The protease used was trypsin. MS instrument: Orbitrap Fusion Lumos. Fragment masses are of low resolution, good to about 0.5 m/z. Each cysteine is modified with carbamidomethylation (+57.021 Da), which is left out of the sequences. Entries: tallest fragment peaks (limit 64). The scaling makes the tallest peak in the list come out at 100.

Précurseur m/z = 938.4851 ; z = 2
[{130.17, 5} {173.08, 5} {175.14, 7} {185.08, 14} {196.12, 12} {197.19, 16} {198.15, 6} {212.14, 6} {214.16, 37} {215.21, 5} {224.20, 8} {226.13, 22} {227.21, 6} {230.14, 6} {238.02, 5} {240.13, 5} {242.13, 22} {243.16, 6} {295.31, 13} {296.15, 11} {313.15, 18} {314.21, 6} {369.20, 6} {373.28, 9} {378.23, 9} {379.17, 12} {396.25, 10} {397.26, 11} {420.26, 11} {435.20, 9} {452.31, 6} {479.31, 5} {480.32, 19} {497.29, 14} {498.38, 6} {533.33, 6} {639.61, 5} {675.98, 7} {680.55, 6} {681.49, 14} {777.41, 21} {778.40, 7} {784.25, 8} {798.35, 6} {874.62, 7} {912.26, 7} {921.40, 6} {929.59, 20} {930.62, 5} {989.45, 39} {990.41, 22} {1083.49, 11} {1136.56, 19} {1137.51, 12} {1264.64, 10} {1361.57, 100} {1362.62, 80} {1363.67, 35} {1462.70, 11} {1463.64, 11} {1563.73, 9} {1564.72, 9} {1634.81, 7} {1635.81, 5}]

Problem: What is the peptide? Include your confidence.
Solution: QIATTPQFPDMILSASR
Chance of being right: 0.99

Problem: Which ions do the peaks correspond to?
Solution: 175.14 [y_1]; 214.16 [a_2]; 224.20 [b_2-H2O]; 242.13 [b_2]; 313.15 [b_3]; 396.25 [b_4-H2O]; 397.26 [b_4-NH3]; 420.26 [y_4]; 497.29 [b_5-H2O]; 498.38 [b_5-H2O isotope]; 533.33 [y_5]; 681.49 [y_12++]; 777.41 [y_7]; 778.40 [y_7 isotope]; 874.62 [y_16++]; 929.59 [prec-H2O++]; 989.45 [y_9]; 990.41 [y_9 isotope]; 1136.56 [y_10]; 1137.51 [y_10 isotope]; 1264.64 [y_11]; 1361.57 [y_12]; 1362.62 [y_12 isotope]; 1462.70 [y_13]; 1463.64 [y_13 isotope]; 1563.73 [y_14]; 1564.72 [y_14 isotope]; 1634.81 [y_15]; 1635.81 [y_15 isotope]

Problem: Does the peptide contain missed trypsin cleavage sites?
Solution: No missed sites.